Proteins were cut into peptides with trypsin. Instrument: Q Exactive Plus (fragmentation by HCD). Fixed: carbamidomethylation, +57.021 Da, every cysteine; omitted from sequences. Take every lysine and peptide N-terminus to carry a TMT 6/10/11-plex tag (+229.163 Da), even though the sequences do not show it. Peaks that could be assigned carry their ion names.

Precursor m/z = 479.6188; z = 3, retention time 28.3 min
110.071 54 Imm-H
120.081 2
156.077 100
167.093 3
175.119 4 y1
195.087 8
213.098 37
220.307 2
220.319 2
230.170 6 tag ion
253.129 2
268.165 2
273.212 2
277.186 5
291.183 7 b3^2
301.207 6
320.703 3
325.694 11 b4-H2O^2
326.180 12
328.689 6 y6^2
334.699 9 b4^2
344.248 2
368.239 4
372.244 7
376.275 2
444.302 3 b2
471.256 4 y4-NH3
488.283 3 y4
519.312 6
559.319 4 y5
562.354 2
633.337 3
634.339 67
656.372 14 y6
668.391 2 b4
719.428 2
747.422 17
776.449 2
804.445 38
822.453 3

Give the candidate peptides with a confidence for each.
* ITHSLPAALER - firm

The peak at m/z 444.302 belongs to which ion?
The ion observed at m/z 444.302 is b2. It represents the first 2 residues (IT), charge 1+.

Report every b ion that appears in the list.
b2, b3 and b4.

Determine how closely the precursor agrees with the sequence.
The error is -0.3 ppm, given a calculated m/z of 479.6189.

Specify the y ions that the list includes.
y1, y4, y5 and y6.